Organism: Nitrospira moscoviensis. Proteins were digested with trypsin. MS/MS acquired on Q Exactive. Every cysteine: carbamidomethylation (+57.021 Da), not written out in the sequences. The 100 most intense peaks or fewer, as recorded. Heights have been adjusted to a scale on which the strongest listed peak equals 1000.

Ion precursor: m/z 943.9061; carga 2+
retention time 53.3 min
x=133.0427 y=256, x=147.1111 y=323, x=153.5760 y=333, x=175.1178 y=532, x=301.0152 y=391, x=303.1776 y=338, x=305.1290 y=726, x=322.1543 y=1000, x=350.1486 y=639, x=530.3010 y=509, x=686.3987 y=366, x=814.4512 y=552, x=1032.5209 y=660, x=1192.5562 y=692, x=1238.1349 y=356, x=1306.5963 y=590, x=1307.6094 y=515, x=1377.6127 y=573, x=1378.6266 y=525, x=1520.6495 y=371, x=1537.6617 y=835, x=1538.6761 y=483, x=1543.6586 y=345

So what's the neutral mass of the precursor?
(m/z − 1.00728) × 2 = 1885.798 Da.

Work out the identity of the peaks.
175.1178 y1 +R, 303.1776 y2 +Q, 530.3010 y4 +NL, 686.3987 y5 +K[+27.9949], 814.4512 y6 +Q, 1032.5209 y8 +SM, 1192.5562 y9 +C, 1306.5963 y10 +N, 1377.6127 y11 +A, 1537.6617 y12 +C, 350.1486 b2 +WY, 1520.6495 y12-NH3, 322.1543 a2, 133.0427 Imm-C(cam), 1307.6094 y10 iso1, 1378.6266 y11 iso1, 1538.6761 y12 iso1

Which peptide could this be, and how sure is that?
WYCANCSMQK[+27.9949]NLQR - 90%

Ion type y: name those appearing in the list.
y1, y2, y4, y5, y6, y8, y9, y10, y11 and y12.

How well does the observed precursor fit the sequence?
Compared with the calculated m/z (943.9084), the error amounts to -2.4 ppm.